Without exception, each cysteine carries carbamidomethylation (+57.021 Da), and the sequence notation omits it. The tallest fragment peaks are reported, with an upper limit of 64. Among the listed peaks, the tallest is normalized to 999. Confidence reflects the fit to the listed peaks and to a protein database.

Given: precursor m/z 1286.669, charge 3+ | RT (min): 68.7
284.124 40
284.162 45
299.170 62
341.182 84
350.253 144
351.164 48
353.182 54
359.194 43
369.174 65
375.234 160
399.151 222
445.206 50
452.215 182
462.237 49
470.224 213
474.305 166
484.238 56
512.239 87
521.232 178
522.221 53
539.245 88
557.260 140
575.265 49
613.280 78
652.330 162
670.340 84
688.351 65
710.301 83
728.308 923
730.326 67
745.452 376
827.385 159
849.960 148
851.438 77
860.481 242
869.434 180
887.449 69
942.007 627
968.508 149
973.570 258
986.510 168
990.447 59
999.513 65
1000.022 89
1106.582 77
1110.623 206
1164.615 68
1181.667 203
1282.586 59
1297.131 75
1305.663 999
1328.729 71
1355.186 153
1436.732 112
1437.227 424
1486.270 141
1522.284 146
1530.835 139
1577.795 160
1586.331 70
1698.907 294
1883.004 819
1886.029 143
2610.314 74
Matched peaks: y3 +LSR = 375.234, y4 +V = 474.305, y7 +ATV = 745.452, y8 +D = 860.481, y9 +L = 973.570, y10 +H = 1110.623, y11 +A = 1181.667, y12 +F = 1328.729, y14 +TT = 1530.835, y16 +PA = 1698.907, y16^2 = 849.960, y18 +PS = 1883.004, y18^2 = 942.007, y19^2 +D = 999.513, y21^2 +LT = 1106.582, y25 = 2610.314, y25^2 = 1305.663, y26^2 +V = 1355.186, y27^2 +Y = 1436.732, y28^2 +V = 1486.270, b6 = 575.265, b7 +I = 688.351, b9 +QA = 887.449, b10 +V = 986.510, y11-NH3 = 1164.615, y25-NH3^2 = 1297.131, b4-H2O = 369.174, b5-H2O = 470.224, b6-H2O = 557.260, b7-H2O = 670.340, b9-H2O = 869.434, b10-H2O = 968.508, int(PAD) = 284.124, int(QAV) = 299.170, int(PSPA) = 353.182, int(GSIT) = 359.194, int(PADD) = 399.151, int(QAVY) = 462.237, int(PADDL) = 512.239, int(PADDLT) = 613.280, y19^2+i = 1000.022
Likeliest peptide: EGSITSIQAVYVPADDLTDPSPATTFAHLDATVVLSR, confident, 99%
Modified residues: none
Formula: C170H269N43O59
Calculated mass: 3856.9371 Da
Bond coverage: 19 of 36
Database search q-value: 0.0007
Observed mass: 3856.985 Da
Residues whose order the peaks leave open: E1-S6, Q8-A9, P13-D16, L17-T18, P20-S21, P22-A23, A31-V33, L35-R37

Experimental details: The protease here was trypsin. These spectra were measured on Q Exactive.